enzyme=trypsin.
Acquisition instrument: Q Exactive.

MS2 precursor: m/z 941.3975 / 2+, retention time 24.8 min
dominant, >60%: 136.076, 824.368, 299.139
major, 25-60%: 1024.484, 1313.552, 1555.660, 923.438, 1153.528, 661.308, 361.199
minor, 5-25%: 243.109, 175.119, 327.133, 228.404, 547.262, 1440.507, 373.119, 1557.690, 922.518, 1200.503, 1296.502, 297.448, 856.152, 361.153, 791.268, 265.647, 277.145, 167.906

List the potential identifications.
YYGGQC(cam)ETVYNGEWR (99%)

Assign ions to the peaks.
{"175.119": "y1", "361.199": "y2", "547.262": "y4", "661.308": "y5", "824.368": "y6", "923.438": "y7", "1024.484": "y8", "1153.528": "y9", "1313.552": "y10", "1555.660": "y13", "327.133": "b2", "299.139": "a2", "243.109": "internal-GGQ", "136.076": "imm. Y"}

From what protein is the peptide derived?
Complement component C8 alpha chain (C8A, P07357), residues 172 to 186.

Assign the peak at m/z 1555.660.
m/z 1555.660: y13, the last 13 residues (GGQCETVYNGEWR), charge 1+.